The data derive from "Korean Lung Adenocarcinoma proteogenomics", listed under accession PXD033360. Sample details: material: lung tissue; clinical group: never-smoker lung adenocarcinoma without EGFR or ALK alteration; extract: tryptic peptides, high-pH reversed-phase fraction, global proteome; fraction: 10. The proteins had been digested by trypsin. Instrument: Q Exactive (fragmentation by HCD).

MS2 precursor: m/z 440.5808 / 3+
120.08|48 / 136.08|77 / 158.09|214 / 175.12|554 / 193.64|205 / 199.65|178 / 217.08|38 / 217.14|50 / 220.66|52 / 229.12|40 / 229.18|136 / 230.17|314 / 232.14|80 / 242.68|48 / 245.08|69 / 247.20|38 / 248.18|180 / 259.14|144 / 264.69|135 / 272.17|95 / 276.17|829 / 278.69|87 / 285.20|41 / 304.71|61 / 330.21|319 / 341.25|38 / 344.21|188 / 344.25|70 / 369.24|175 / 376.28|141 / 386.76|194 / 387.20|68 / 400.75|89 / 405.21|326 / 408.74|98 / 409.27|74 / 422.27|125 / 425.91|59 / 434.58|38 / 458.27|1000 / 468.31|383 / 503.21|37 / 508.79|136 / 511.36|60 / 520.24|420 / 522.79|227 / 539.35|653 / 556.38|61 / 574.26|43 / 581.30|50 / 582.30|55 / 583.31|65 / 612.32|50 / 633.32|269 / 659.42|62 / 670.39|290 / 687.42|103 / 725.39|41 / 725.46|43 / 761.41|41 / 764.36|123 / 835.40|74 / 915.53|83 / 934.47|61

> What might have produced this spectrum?
[+229.1629]-RVAMIDETR
Confidence: 99%

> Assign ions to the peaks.
175.12 is y1 | 276.17 is y2 | 405.21 is y3 | 520.24 is y4 | 633.32 is y5 | 764.36 is y6 | 835.40 is y7 | 934.47 is y8 | 193.64 is b1^2 | 556.38 is b3 | 278.69 is b3^2 | 687.42 is b4 | 344.21 is b4^2 | 400.75 is b5^2 | 915.53 is b6 | 458.27 is b6^2 | 522.79 is b7^2 | 158.09 is y1-NH3 | 259.14 is y2-NH3 | 387.20 is y3-H2O | 503.21 is y4-NH3 | 468.31 is b2-NH3 | 539.35 is b3-NH3 | 670.39 is b4-NH3 | 659.42 is a4 | 434.58 is precursor-H2O^3 | 217.08 is internal-DE-CO | 229.12 is internal-ID | 245.08 is internal-DE | 230.17 is cleaved tag